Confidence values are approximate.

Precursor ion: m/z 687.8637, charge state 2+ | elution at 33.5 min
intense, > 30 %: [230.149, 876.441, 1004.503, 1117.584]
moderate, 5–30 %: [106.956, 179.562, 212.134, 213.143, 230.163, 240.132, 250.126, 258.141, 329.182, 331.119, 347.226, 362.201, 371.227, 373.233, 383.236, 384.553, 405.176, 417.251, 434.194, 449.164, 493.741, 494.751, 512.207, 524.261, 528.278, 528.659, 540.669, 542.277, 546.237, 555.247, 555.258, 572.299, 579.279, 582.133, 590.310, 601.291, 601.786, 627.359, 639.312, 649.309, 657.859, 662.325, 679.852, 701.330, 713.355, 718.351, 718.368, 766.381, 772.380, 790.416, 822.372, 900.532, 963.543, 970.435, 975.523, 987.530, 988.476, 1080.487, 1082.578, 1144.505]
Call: (+57.02)-SIIQSAQQDSIK
Certainty: 70%
Precursor neutral mass: 1373.713 Da
Peaks accounted for:
y3: 347.226
y5: 590.310
y6: 718.368
y8: 876.441
y9: 1004.503
y10: 1117.584
b2: 258.141
b3: 371.227
y5-H2O: 572.299
y6-NH3: 701.330
y7-NH3: 772.380
y9-H2O^2: 493.741
b2-H2O: 240.132
a2: 230.149
IQS internal: 329.182

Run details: The analysed material came from Homo sapiens. Experimental condition: strain: FreeStyle 293-F; material: cells; treatment: biotinylated GCGR agonist; dose: 1 µM; time: 10 min. Proteolysis: trypsin.